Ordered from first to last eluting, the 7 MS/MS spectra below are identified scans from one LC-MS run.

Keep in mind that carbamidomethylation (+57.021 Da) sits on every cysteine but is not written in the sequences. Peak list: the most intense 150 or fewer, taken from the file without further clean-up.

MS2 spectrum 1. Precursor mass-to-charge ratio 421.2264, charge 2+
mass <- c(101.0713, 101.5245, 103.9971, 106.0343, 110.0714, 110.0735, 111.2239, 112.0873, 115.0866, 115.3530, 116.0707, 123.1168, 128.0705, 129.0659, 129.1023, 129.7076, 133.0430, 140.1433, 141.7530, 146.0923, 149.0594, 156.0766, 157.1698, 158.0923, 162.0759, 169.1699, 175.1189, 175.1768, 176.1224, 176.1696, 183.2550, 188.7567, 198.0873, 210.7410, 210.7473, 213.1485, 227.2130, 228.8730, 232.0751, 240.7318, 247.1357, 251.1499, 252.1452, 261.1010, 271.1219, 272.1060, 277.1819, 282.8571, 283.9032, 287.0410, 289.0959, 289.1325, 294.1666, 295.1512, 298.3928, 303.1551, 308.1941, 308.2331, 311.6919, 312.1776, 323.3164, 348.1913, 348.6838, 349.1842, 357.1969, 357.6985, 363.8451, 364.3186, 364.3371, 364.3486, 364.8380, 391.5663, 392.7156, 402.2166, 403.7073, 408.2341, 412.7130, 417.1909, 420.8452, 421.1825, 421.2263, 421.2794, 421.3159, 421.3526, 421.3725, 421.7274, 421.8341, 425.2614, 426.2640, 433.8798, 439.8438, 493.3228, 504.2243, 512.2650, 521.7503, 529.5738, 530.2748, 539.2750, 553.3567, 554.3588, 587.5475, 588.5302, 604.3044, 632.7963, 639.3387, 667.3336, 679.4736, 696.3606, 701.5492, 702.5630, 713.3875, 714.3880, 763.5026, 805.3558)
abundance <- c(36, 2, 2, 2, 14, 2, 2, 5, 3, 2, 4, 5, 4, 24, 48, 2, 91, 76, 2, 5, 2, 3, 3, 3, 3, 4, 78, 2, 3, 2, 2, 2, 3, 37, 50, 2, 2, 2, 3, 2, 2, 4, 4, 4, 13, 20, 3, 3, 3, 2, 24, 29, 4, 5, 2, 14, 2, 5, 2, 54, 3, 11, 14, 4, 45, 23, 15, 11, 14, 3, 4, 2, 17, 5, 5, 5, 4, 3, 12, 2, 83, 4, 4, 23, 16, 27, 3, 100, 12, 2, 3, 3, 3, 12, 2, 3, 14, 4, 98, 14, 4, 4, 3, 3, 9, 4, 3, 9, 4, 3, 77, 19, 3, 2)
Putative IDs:
* GACKLHR [very high, 99%]
Matched intensity: 63%
Precursor neutral mass: 840.438 Da
Fragment annotation:
175.1189,y1
312.1776,y2
425.2614,y3
553.3567,y4
277.1819,y4 2+
713.3875,y5
357.1969,y5 2+
392.7156,y6 2+
129.0659,b2
289.0959,b3
417.1909,b4
530.2748,b5
667.3336,b6
158.0923,y1-NH3
294.1666,y2-H2O
295.1512,y2-NH3
408.2341,y3-NH3
696.3606,y5-NH3
348.6838,y5-NH3 2+
512.2650,b5-H2O
101.0713,a2
261.1010,a3
639.3387,a6
412.7130,precursor-NH3 2+
421.2263,precursor 2+
232.0751,int. AC
251.1499,int. LH
289.1325,int. CK
402.2166,int. CKL
539.2750,int. CKLH
110.0714,imm. H
112.0873,imm. R-NH3
133.0430,imm. C(cam)
176.1224,y1 isotope
349.1842,y5-NH3 2+ isotope
357.6985,y5 2+ isotope
426.2640,y3 isotope
554.3588,y4 isotope
714.3880,y5 isotope

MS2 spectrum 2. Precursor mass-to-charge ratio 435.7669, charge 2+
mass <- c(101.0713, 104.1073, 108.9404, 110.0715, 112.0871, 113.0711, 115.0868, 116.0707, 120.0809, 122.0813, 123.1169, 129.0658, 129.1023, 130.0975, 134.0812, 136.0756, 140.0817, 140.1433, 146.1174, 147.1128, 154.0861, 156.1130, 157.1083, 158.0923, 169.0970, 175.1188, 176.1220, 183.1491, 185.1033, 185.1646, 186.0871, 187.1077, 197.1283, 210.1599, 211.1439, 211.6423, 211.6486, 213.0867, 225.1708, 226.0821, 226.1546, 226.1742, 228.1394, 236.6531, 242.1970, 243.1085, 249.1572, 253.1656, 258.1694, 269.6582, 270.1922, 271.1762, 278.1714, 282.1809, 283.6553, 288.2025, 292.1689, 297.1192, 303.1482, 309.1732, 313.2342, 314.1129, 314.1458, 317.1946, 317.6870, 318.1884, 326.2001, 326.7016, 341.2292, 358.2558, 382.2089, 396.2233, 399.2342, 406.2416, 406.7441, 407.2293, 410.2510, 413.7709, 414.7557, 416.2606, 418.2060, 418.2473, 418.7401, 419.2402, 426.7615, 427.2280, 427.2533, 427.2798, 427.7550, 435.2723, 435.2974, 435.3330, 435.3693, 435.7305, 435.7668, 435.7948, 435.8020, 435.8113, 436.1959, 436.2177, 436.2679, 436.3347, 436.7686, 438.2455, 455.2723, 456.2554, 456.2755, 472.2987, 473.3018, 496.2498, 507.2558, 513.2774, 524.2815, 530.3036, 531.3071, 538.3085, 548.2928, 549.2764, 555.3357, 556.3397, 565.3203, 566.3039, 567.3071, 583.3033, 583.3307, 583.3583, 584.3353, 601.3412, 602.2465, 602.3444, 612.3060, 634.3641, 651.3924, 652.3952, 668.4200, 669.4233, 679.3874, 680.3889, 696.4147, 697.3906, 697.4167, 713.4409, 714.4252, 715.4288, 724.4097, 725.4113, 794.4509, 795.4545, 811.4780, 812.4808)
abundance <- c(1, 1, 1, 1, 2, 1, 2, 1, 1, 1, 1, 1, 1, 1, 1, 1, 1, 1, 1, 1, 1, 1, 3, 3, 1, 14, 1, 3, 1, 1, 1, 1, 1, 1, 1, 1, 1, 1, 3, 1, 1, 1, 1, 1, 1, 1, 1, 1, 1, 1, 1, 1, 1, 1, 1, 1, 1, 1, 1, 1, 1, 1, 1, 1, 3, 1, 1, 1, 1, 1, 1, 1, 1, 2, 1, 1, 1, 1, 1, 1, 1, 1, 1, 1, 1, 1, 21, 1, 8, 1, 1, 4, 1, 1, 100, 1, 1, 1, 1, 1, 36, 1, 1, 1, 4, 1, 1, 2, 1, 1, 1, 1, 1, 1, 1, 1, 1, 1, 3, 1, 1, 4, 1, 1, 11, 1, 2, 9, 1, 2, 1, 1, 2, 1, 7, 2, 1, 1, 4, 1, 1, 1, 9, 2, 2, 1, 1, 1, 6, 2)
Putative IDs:
* RIANQIR [very high, 99%]
Matched intensity: 69%
Precursor neutral mass: 869.519 Da
Fragment annotation:
175.1188,y1
288.2025,y2
416.2606,y3
530.3036,y4
601.3412,y5
714.4252,y6
270.1922,b2
341.2292,b3
455.2723,b4
228.1394,b4 2+
583.3307,b5
292.1689,b5 2+
696.4147,b6
157.1083,y1-H2O
158.0923,y1-NH3
271.1762,y2-NH3
399.2342,y3-NH3
513.2774,y4-NH3
253.1656,b2-NH3
438.2455,b4-NH3
565.3203,b5-H2O
566.3039,b5-NH3
283.6553,b5-NH3 2+
679.3874,b6-NH3
242.1970,a2
313.2342,a3
427.2798,a4
555.3357,a5
668.4200,a6
426.7615,precursor-H2O 2+
427.2533,precursor-NH3 2+
435.7668,precursor 2+
186.0871,int. AN
243.1085,int. NQ
314.1458,int. ANQ
427.2280,int. IANQ
101.0713,imm. Q
112.0871,imm. R-NH3
176.1220,y1 isotope
427.7550,precursor-NH3 2+ isotope
456.2755,b4 isotope
531.3071,y4 isotope
556.3397,a5 isotope
567.3071,b5-NH3 isotope
584.3353,b5 isotope
602.3444,y5 isotope
669.4233,a6 isotope
680.3889,b6-NH3 isotope
697.4167,b6 isotope
715.4288,y6 isotope

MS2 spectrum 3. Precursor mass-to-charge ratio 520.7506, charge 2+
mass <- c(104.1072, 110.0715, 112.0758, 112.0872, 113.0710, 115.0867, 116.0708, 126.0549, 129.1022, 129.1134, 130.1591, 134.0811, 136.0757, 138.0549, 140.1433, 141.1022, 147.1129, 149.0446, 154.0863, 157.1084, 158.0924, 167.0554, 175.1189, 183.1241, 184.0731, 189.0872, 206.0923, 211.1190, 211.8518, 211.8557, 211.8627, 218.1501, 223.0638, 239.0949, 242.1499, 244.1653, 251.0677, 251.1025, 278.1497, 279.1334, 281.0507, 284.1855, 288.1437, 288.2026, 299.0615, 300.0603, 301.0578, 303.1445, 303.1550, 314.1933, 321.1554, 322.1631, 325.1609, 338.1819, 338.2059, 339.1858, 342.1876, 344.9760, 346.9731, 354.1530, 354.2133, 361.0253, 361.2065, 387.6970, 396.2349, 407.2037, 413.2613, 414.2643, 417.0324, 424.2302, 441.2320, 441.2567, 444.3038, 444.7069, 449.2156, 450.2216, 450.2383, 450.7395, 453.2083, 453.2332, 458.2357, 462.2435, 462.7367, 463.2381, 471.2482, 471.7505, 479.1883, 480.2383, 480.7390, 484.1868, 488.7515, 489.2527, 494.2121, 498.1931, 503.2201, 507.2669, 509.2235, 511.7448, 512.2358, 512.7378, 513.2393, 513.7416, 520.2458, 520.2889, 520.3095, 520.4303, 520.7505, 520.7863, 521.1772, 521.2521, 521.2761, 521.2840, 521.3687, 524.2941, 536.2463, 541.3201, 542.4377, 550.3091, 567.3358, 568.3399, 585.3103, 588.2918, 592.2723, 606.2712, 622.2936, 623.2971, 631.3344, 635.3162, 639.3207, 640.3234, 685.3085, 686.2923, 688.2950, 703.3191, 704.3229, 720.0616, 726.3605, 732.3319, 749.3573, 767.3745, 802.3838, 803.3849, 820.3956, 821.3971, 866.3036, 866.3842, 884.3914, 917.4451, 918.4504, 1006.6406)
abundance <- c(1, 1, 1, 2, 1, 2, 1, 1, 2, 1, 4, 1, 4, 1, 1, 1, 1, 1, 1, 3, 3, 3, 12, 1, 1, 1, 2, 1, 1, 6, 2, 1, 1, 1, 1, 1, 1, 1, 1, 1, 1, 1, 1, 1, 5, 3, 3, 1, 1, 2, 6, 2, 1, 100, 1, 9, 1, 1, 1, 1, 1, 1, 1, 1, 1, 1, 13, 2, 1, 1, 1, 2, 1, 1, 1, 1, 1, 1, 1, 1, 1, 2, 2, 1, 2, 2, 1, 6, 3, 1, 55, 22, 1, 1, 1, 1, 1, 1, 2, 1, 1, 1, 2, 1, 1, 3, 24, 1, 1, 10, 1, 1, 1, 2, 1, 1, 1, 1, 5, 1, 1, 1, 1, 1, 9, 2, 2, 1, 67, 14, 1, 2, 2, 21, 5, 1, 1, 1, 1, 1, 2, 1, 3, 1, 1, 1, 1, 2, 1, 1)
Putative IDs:
* RANVM[Oxidation]DYR [very high, 99%]
Matched intensity: 77%
Precursor neutral mass: 1039.487 Da
Fragment annotation:
175.1189,y1
338.1819,y2
453.2083,y3
884.3914,y7
342.1876,b3
441.2567,b4
588.2918,b5
703.3191,b6
866.3842,b7
157.1084,y1-H2O
158.0924,y1-NH3
321.1554,y2-NH3
536.2463,y4-CH4SO
635.3162,y5-CH4SO
749.3573,y6-CH4SO
820.3956,y7-CH4SO
211.1190,b2-NH3
325.1609,b3-NH3
424.2302,b4-NH3
524.2941,b5-CH4SO
639.3207,b6-CH4SO
685.3085,b6-H2O
686.2923,b6-NH3
802.3838,b7-CH4SO
129.1134,a1
314.1933,a3
413.2613,a4
488.7515,precursor-CH4SO 2+
511.7448,precursor-H2O 2+
512.2358,precursor-NH3 2+
520.7505,precursor 2+
112.0872,imm. R-NH3
136.0757,imm. Y
339.1858,y2 isotope
414.2643,a4 isotope
489.2527,precursor-CH4SO 2+ isotope
512.7378,precursor-NH3 2+ isotope
513.2393,precursor-NH3 2+ 2nd isotope
521.2521,precursor 2+ isotope
640.3234,b6-CH4SO isotope
704.3229,b6 isotope
803.3849,b7-CH4SO isotope
821.3971,y7-CH4SO isotope

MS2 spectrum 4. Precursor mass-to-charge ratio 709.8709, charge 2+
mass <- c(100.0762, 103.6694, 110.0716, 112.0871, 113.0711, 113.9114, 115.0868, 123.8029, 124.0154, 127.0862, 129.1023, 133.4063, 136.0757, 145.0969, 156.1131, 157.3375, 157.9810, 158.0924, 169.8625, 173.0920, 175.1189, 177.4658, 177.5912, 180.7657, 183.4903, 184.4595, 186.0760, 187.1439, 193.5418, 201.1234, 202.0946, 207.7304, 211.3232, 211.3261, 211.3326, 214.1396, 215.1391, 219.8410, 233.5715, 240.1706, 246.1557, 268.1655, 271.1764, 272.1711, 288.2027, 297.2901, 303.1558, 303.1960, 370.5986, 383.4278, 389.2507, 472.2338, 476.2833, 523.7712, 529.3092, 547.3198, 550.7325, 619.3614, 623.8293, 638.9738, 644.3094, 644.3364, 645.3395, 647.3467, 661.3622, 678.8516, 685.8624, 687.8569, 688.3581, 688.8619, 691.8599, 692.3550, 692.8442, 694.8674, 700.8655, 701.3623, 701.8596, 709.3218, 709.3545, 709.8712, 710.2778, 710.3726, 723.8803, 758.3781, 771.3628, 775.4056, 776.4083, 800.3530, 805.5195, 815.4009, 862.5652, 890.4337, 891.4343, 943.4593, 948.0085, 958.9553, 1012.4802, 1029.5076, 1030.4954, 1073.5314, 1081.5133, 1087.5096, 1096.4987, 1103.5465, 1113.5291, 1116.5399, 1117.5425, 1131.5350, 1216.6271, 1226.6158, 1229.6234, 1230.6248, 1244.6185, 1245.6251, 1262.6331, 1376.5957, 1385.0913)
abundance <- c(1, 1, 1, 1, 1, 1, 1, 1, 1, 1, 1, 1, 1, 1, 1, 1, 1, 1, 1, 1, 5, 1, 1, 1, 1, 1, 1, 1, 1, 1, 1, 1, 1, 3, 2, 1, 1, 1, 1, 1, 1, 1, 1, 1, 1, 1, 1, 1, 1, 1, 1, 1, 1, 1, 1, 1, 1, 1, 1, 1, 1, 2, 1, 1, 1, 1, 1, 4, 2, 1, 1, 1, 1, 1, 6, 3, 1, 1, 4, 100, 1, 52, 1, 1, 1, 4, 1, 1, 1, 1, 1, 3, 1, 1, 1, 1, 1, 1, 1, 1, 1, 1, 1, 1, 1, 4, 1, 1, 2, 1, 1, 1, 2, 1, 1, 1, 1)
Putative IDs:
* ATISRDNGQSTLR [very high, 99%]
Matched intensity: 86%
Precursor neutral mass: 1417.727 Da
Fragment annotation:
175.1189,y1
288.2027,y2
389.2507,y3
476.2833,y4
661.3622,y6
775.4056,y7
890.4337,y8
523.7712,y9 2+
623.8293,y11 2+
173.0920,b2
529.3092,b5
644.3364,b6
758.3781,b7
815.4009,b8
943.4593,b9
472.2338,b9 2+
1030.4954,b10
1131.5350,b11
1244.6185,b12
158.0924,y1-NH3
271.1764,y2-NH3
1029.5076,y9-NH3
1116.5399,y10-NH3
1229.6234,y11-NH3
268.1655,b3-H2O
1012.4802,b10-H2O
1113.5291,b11-H2O
1226.6158,b12-H2O
145.0969,a2
1103.5465,a11
1216.6271,a12
700.8655,precursor-H2O 2+
709.8712,precursor 2+
187.1439,int. TI-CO
201.1234,int. IS
215.1391,int. TI
112.0871,imm. R-NH3
645.3395,b6 isotope
701.3623,precursor-H2O 2+ isotope
701.8596,precursor-H2O 2+ 2nd isotope
710.3726,precursor 2+ isotope
776.4083,y7 isotope
891.4343,y8 isotope
1117.5425,y10-NH3 isotope
1230.6248,y11-NH3 isotope
1245.6251,b12 isotope

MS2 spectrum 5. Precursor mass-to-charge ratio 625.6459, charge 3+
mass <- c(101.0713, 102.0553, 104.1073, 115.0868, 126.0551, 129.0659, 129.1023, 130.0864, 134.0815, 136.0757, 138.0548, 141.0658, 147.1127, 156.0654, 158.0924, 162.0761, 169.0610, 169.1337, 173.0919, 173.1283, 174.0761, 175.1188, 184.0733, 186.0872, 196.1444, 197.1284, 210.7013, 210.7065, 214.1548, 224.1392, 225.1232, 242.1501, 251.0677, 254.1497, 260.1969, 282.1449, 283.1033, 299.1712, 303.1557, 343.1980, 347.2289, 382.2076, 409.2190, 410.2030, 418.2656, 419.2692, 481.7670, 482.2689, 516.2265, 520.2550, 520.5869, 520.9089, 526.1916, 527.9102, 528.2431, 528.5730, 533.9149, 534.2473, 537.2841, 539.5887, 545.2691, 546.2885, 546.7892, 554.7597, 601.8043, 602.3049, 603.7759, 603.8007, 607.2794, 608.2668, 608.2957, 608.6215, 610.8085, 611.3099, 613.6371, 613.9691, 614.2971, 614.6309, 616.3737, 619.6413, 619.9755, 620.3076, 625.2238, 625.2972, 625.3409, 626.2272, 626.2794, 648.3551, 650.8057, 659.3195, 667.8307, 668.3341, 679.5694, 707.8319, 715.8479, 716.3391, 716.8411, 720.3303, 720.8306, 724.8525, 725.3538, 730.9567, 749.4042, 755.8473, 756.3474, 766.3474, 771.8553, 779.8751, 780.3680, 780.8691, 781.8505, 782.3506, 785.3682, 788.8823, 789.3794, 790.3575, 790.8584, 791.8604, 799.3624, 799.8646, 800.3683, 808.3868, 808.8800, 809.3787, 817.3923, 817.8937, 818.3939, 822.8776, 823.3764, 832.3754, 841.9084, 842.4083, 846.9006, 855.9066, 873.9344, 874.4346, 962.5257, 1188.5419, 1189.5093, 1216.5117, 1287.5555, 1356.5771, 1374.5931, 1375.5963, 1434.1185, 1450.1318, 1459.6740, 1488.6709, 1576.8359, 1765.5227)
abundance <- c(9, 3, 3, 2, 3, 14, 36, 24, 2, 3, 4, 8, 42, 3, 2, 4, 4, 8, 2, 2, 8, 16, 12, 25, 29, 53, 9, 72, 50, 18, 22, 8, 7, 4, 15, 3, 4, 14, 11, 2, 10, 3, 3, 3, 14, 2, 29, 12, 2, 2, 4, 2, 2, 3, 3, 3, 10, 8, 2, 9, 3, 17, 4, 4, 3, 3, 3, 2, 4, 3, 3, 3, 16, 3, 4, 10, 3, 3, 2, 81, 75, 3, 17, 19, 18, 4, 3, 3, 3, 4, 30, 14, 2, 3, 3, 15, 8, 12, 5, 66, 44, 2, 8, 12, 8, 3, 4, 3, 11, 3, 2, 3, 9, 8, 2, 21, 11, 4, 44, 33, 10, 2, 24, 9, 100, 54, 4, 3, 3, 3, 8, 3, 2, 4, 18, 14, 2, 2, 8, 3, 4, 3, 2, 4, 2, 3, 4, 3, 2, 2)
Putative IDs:
* QLGQNNEEGRTTEASIK [very high, 99%]
Matched intensity: 66%
Precursor neutral mass: 1873.916 Da
Fragment annotation:
147.1127,y1
260.1969,y2
347.2289,y3
418.2656,y4
648.3551,y6
749.4042,y7
962.5257,y9
481.7670,y9 2+
546.2885,y10 2+
610.8085,y11 2+
667.8307,y12 2+
724.8525,y13 2+
788.8823,y14 2+
817.3923,y15 2+
873.9344,y16 2+
242.1501,b2
299.1712,b3
129.1023,y1-H2O
130.0864,y1-NH3
537.2841,y10-H2O 2+
601.8043,y11-H2O 2+
659.3195,y12-NH3 2+
715.8479,y13-H2O 2+
716.3391,y13-NH3 2+
779.8751,y14-H2O 2+
780.3680,y14-NH3 2+
808.3868,y15-H2O 2+
808.8800,y15-NH3 2+
224.1392,b2-H2O
225.1232,b2-NH3
282.1449,b3-NH3
409.2190,b4-H2O
410.2030,b4-NH3
766.3474,b7-H2O
554.7597,b10-H2O 2+
720.3303,b13-H2O 2+
755.8473,b14-H2O 2+
799.3624,b15-H2O 2+
855.9066,b16-H2O 2+
101.0713,a1
214.1548,a2
619.6413,precursor-H2O 3+
158.0924,int. GQ-CO
186.0872,int. GQ
102.0553,imm. E
419.2692,y4 isotope
482.2689,y9 2+ isotope
546.7892,y10 2+ isotope
602.3049,y11-H2O 2+ isotope
611.3099,y11 2+ isotope
619.9755,precursor-H2O 3+ isotope
620.3076,precursor-H2O 3+ 2nd isotope
668.3341,y12 2+ isotope
716.8411,y13-NH3 2+ isotope
720.8306,b13-H2O 2+ isotope
725.3538,y13 2+ isotope
756.3474,b14-H2O 2+ isotope
780.8691,y14-NH3 2+ isotope
789.3794,y14 2+ isotope
799.8646,b15-H2O 2+ isotope
800.3683,b15-H2O 2+ 2nd isotope
809.3787,y15-NH3 2+ isotope
817.8937,y15 2+ isotope
818.3939,y15 2+ 2nd isotope
874.4346,y16 2+ isotope

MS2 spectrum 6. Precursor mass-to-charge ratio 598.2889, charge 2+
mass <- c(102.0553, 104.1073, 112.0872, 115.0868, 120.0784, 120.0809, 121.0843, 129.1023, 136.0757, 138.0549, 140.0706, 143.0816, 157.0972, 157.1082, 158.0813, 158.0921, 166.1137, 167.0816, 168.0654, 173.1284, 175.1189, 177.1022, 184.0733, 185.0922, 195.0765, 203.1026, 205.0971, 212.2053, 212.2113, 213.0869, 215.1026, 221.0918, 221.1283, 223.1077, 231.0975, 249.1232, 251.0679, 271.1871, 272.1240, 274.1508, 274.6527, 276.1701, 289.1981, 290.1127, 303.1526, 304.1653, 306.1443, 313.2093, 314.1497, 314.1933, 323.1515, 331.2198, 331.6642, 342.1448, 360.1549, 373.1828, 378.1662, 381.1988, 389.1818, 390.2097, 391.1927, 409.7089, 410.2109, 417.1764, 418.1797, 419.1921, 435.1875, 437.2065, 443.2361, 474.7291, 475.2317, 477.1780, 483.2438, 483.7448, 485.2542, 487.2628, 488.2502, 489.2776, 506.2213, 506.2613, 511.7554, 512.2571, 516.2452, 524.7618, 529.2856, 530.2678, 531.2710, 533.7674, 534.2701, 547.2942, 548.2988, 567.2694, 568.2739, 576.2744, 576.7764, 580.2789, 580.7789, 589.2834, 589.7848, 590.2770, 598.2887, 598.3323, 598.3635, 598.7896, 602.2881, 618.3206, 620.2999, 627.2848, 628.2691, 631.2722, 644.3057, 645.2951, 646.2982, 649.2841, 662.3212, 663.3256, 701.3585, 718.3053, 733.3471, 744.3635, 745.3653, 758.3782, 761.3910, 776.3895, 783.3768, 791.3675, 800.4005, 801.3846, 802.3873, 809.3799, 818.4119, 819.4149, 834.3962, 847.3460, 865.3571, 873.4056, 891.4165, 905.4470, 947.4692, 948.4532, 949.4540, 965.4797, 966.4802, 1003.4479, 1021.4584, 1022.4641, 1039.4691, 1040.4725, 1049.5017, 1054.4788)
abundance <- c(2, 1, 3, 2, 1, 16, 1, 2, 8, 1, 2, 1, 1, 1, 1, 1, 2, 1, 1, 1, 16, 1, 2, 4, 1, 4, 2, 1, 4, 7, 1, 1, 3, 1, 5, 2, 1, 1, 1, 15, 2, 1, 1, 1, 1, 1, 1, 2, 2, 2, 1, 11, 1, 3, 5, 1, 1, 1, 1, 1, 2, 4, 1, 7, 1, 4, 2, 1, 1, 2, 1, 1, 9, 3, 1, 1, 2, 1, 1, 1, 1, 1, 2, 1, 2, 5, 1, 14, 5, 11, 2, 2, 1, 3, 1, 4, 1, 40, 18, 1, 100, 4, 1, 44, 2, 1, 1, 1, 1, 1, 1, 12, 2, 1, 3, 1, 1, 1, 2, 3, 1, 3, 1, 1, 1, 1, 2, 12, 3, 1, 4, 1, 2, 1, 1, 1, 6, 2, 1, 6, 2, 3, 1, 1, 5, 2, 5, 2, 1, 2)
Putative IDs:
* ETFGVDSERR [very high, 99%]
Matched intensity: 78%
Precursor neutral mass: 1194.563 Da
Fragment annotation:
175.1189,y1
331.2198,y2
547.2942,y4
662.3212,y5
331.6642,y5 2+
761.3910,y6
381.1988,y6 2+
818.4119,y7
409.7089,y7 2+
965.4797,y8
483.2438,y8 2+
533.7674,y9 2+
231.0975,b2
378.1662,b3
435.1875,b4
649.2841,b6
865.3571,b8
1021.4584,b9
157.1082,y1-H2O
158.0921,y1-NH3
313.2093,y2-H2O
314.1933,y2-NH3
443.2361,y3-NH3
529.2856,y4-H2O
530.2678,y4-NH3
644.3057,y5-H2O
645.2951,y5-NH3
323.1515,y5-NH3 2+
744.3635,y6-NH3
800.4005,y7-H2O
801.3846,y7-NH3
947.4692,y8-H2O
948.4532,y8-NH3
474.7291,y8-NH3 2+
1049.5017,y9-NH3
524.7618,y9-H2O 2+
213.0869,b2-H2O
360.1549,b3-H2O
417.1764,b4-H2O
516.2452,b5-H2O
631.2722,b6-H2O
718.3053,b7-H2O
847.3460,b8-H2O
1003.4479,b9-H2O
102.0553,a1
203.1026,a2
589.2834,precursor-H2O 2+
598.2887,precursor 2+
129.1023,int. GV-CO
157.0972,int. GV
177.1022,int. FG-CO
205.0971,int. FG
215.1026,int. VD
221.1283,int. TF-CO
249.1232,int. TF
272.1240,int. GVD
304.1653,int. FGV
306.1443,int. TFG
373.1828,int. SER
419.1921,int. FGVD
112.0872,imm. R-NH3
120.0809,imm. F
121.0843,imm. F isotope
410.2109,y7 2+ isotope
418.1797,b4-H2O isotope
475.2317,y8-NH3 2+ isotope
483.7448,y8 2+ isotope
531.2710,y4-NH3 isotope
534.2701,y9 2+ isotope
548.2988,y4 isotope
589.7848,precursor-H2O 2+ isotope
598.7896,precursor 2+ isotope
646.2982,y5-NH3 isotope
663.3256,y5 isotope
745.3653,y6-NH3 isotope
802.3873,y7-NH3 isotope
819.4149,y7 isotope
949.4540,y8-NH3 isotope
966.4802,y8 isotope
1022.4641,b9 isotope

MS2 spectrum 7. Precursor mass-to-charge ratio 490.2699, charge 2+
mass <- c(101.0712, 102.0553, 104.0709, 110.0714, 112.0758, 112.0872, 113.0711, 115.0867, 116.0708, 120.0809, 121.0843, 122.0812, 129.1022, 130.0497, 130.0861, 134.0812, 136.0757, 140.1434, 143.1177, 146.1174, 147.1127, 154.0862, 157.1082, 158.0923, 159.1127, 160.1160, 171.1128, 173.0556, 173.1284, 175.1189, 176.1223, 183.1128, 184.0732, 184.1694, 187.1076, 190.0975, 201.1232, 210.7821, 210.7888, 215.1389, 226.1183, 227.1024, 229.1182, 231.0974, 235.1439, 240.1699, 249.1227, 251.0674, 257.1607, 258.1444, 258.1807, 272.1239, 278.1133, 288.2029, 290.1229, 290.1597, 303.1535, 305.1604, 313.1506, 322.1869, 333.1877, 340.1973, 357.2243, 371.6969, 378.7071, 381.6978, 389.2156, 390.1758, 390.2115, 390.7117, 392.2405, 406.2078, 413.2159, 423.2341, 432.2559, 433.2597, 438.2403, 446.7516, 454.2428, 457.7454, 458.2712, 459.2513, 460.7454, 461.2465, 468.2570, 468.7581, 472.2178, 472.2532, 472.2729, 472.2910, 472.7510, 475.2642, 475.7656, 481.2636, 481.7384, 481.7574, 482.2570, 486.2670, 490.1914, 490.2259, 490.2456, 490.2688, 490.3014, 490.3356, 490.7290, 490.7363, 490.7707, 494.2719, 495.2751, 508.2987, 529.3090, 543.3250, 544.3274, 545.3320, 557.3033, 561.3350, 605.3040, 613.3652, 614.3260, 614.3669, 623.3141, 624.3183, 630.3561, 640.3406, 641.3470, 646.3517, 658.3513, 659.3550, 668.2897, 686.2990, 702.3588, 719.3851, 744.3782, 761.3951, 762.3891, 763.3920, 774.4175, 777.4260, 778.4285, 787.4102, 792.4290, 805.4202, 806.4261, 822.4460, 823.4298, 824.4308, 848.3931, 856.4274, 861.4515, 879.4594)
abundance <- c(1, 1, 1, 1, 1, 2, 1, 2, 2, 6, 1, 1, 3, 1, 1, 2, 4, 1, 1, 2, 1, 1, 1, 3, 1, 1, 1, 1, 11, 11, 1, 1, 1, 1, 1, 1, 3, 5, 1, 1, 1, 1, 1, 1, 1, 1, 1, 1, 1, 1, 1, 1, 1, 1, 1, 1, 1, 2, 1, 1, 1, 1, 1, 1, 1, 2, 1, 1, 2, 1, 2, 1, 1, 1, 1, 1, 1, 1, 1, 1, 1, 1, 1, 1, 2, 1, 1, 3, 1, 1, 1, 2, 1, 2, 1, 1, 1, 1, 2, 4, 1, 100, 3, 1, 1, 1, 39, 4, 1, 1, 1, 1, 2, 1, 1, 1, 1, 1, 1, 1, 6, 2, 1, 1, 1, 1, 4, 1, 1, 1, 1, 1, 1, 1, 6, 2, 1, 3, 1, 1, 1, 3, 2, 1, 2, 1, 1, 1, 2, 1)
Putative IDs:
* SLREATFR [very high, 99%]
Matched intensity: 61%
Precursor neutral mass: 978.525 Da
Fragment annotation:
175.1189,y1
322.1869,y2
423.2341,y3
494.2719,y4
623.3141,y5
390.2115,y6 2+
446.7516,y7 2+
201.1232,b2
357.2243,b3
486.2670,b4
557.3033,b5
658.3513,b6
805.4202,b7
157.1082,y1-H2O
158.0923,y1-NH3
305.1604,y2-NH3
406.2078,y3-NH3
605.3040,y5-H2O
303.1535,y5-H2O 2+
762.3891,y6-NH3
381.6978,y6-NH3 2+
438.2403,y7-NH3 2+
183.1128,b2-H2O
340.1973,b3-NH3
468.2570,b4-H2O
640.3406,b6-H2O
787.4102,b7-H2O
173.1284,a2
458.2712,a4
529.3090,a5
630.3561,a6
777.4260,a7
481.2636,precursor-H2O 2+
481.7574,precursor-NH3 2+
490.2688,precursor 2+
249.1227,int. TF
102.0553,imm. E
112.0872,imm. R-NH3
120.0809,imm. F
121.0843,imm. F isotope
176.1223,y1 isotope
390.7117,y6 2+ isotope
482.2570,precursor-NH3 2+ isotope
495.2751,y4 isotope
624.3183,y5 isotope
641.3470,b6-H2O isotope
659.3550,b6 isotope
763.3920,y6-NH3 isotope
778.4285,a7 isotope
806.4261,b7 isotope

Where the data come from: Extraction in GuHCl/TCEP/CAA/Tris buffer at 80 °C, LysC and trypsin digestion, C18 stage-tip cleanup; nanoLC-MS/MS on Orbitrap (Q Exactive HF/HF-X), data-dependent top-10 HCD, positive mode. Sample details: material: paint reconstruction (mock-up). The digest was prepared with trypsin. Ions fragmented via HCD.